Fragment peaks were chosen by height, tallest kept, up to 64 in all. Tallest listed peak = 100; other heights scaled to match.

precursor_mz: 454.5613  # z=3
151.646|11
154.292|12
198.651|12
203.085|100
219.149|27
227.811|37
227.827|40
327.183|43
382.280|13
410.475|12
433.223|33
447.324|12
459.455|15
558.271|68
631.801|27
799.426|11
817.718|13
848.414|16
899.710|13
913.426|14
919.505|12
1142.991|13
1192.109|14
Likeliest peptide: VFSYPDAHRNR
Confidence: strong
Mods: none
Elemental formula: C60H88N20O17
Theoretical neutral mass: 1360.6636 Da
Mass error: -1.1 ppm
Backbone bonds with an ion: 4 of 10
Order not fixed by the main ion series: S3-Y4, P5-D6, A7-R11
Peak assignments:
219.149  a2
327.183  y5^2+
433.223  y7^2+
558.271  y9^2+
631.801  y10^2+
848.414  y7-NH3

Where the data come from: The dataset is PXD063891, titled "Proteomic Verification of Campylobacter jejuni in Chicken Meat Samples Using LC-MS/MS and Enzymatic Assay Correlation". Bacterial colonies isolated from retail chicken meat, screened with a chromogenic hippuricase assay for Campylobacter jejuni, were analysed by shotgun proteomics to verify species identity. Isolates with both positive and negative enzymatic results were included. Colonies lysed in urea or SDS loading buffer with heat, short SDS-PAGE stacking into one band, in-gel trypsin digestion, desalting; nanoLC C18 20-min gradient, Orbitrap Exploris 240 positive mode DDA. Sample conditions: material: bacterial colonies isolated from retail chicken meat; medium: selective agar, microaerobic, 37 °C; extract: whole-cell lysate, in-gel trypsin digest. Protease: trypsin. Instrument for these spectra: Orbitrap Exploris 240.